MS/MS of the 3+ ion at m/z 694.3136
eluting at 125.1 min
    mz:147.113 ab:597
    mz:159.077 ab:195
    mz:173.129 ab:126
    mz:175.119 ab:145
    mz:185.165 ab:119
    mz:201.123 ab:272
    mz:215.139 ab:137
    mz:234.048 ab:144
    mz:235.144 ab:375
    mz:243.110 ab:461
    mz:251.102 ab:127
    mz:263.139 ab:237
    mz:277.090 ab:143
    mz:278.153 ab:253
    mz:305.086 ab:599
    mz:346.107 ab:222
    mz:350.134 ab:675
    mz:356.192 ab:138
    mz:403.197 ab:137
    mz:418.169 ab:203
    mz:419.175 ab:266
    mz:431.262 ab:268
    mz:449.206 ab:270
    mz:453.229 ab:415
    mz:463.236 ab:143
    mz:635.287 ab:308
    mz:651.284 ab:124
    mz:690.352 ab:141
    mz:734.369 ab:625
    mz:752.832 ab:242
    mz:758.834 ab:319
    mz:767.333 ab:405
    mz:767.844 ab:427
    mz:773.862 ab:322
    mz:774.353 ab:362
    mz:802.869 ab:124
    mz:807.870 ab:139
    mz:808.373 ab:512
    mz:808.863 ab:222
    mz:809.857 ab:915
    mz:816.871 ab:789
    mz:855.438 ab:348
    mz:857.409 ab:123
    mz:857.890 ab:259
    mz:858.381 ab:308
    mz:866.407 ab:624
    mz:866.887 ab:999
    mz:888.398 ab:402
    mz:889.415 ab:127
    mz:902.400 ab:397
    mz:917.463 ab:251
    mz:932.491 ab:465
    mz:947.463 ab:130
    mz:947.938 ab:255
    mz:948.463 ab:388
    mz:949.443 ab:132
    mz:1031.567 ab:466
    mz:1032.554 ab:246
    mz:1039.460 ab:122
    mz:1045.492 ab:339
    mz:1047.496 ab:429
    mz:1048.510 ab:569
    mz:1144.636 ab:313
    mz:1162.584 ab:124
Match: ADYVVFNGSVGSLVGDNAMK, carrying a calcium ion in place of two protons (+37.947 Da) at an undetermined site
Probability: 40%
Next best: something unlisted 60%
Fragment annotation: {"y1": 147.11, "a2": 159.08, "y2": 278.15, "b3": 350.13, "b4": 449.21, "y4": 463.24, "y15-NH3^2": 758.83, "y15^2": 767.33, "y16-H2O^2": 807.87, "y16^2": 816.87, "y17-H2O^2": 857.41, "y17-NH3^2": 857.89, "b8": 866.41, "y18^2": 947.94}

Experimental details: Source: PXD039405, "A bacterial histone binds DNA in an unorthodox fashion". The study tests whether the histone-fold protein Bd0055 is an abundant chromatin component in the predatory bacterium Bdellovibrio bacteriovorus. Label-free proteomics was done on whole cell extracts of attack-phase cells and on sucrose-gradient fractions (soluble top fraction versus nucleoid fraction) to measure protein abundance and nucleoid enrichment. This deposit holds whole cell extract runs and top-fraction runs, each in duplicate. The sample: organism: Bdellovibrio bacteriovorus; material: cells; extract: whole cell extract; method: Q Exactive, HCD, 120 min gradient. Digestion enzyme: trypsin. Which fragmentation method? HCD.